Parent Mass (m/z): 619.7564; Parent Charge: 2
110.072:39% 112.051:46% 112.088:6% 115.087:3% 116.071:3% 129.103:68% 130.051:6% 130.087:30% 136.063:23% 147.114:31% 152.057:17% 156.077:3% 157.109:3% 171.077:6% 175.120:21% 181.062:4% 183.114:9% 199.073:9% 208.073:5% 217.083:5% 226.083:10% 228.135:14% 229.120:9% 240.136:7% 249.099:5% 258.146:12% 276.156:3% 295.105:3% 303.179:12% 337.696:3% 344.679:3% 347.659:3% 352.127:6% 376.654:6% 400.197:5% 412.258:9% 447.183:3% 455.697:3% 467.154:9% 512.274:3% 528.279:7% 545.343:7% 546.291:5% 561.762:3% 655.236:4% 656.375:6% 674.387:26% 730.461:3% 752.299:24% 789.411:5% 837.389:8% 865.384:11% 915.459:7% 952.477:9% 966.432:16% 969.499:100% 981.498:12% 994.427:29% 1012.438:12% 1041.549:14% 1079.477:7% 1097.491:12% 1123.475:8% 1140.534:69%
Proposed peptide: [Gln->pyro-Glu]-QNS[Phospho]GDERLEK
Confidence: 0.99
Mods: cyclisation to pyroglutamate on the N-terminus and phosphorylation on S3
Elemental formula: C46H76N15O23P
Monoisotopic mass: 1237.4976 Da
Precursor mass error: +0.5 ppm
Intensity explained: 36%
Species: Exaiptasia diaphana
Neutral mass: 1237.498 Da
Residues whose order the peaks leave open: Q1-N2, S3-G4, R7-L8
Annotated peaks:
- imm(R-NH3), 112.088
- y1-H2O+, 129.103
- y1-NH3+, 130.087
- y1+, 147.114
- b2-H2O+, 208.073
- b2+, 226.083
- y2-H2O+, 258.146
- y2+, 276.156
- b3-H3PO4+, 295.105
- y5++, 337.696
- b4-H3PO4+, 352.127
- b7-H3PO4++, 376.654
- b5-H3PO4+, 467.154
- int(ERLE), 528.279
- y4+, 545.343
- y5-H2O+, 656.375
- y5+, 674.387
- b7-H3PO4+, 752.299
- y6+, 789.411
- b8-H3PO4+, 865.384
- y8-H3PO4+, 915.459
- b9-H3PO4+, 994.427

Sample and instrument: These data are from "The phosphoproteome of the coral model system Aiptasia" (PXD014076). The sample originates from Exaiptasia diaphana. The sample: material: whole anemones; extract: TiO2 phosphopeptide enrichment after high pH fractionation. Proteins were subjected to digestion with trypsin. Fragment peaks have been charge-reduced to 1+ wherever their charge could be determined.